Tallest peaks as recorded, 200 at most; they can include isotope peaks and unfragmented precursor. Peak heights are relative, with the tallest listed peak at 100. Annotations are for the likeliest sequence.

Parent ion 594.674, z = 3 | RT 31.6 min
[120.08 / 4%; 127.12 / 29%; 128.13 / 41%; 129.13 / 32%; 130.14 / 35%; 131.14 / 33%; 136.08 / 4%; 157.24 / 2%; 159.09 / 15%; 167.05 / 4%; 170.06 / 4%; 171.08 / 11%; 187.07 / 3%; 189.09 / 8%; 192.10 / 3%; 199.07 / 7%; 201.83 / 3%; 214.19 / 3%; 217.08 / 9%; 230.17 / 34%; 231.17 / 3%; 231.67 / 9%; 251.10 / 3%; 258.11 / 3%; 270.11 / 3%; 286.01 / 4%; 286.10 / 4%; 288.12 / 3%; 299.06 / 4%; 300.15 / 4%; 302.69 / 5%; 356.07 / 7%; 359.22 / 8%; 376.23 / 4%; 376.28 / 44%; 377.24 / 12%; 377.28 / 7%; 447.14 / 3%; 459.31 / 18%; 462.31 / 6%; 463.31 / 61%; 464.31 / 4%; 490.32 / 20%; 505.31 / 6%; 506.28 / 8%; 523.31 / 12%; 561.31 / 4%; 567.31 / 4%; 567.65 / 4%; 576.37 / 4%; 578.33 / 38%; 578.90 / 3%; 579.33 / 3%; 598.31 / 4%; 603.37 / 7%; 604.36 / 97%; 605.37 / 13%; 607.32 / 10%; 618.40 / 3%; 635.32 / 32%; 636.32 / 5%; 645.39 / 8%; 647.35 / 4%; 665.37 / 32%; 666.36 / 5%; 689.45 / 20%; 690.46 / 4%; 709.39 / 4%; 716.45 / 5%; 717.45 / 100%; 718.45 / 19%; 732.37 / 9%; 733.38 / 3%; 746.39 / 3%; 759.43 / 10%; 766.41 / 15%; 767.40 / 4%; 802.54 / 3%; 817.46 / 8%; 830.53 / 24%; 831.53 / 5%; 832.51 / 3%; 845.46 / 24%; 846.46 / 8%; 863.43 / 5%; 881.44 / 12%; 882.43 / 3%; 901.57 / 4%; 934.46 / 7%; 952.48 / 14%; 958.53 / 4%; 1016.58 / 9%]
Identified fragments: 376.28 = y1 +K(tmt), 463.31 = y2 +S, 578.33 = y3 +D, 665.37 = y4 +S, 766.41 = y5 +T, 881.44 = y6 +D, 952.48 = y7 +A, 377.24 = b1 +(tmt)-F, 490.32 = b2 +I, 604.36 = b3 +N, 717.45 = b4 +L, 830.53 = b5 +L, 901.57 = b6 +A, 647.35 = y4-H2O, 863.43 = y6-H2O, 576.37 = a3, 689.45 = a4, 171.08 = TS-H2O internal, 187.07 = AD internal, 189.09 = TS internal, 199.07 = DT-H2O internal, 217.08 = DT internal, 270.11 = ADT-H2O internal, 288.12 = ADT internal, 120.08 = imm. F, 230.17 = intact tag, 127.12 = reporter ion, 128.13 = reporter ion, 129.13 = reporter ion, 130.14 = reporter ion, 131.14 = reporter ion, 231.17 = intact tag isotope, 377.28 = y1 isotope, 464.31 = y2 isotope, 579.33 = y3 isotope, 605.37 = b3 isotope, 690.46 = a4 isotope, 718.45 = b4 isotope, 831.53 = b5 isotope, 882.43 = y6 isotope
Candidates: {"(tmt)-FINLLADTSDSK(tmt)": "99%"}
Modified residues: a TMT 6/10/11-plex tag on the N-terminus and a TMT 6/10/11-plex tag on K12; Chemical formula: C74[13C]8H134N16[15N]2O25; Bonds covered: 11 of 11; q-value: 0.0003; Order not shown by the fragments: none
Probably mixed in: (tmt)-EFEPLLNWM(ox)K(tmt), charge 3, m/z 594.33; its peaks: 506.28 = b2, 523.31 = y2, 635.32 = b3, 709.39 = y3, 732.37 = b4, 845.46 = b5

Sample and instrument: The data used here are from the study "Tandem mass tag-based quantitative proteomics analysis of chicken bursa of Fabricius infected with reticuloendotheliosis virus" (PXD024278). Sample organism: Gallus gallus. Sample details: strain: specific-pathogen-free chicken; material: bursa of Fabricius; fraction: 5. The peptides come from proteins digested with trypsin. Spectra were acquired by HCD fragmentation; the instrument was Q Exactive Plus.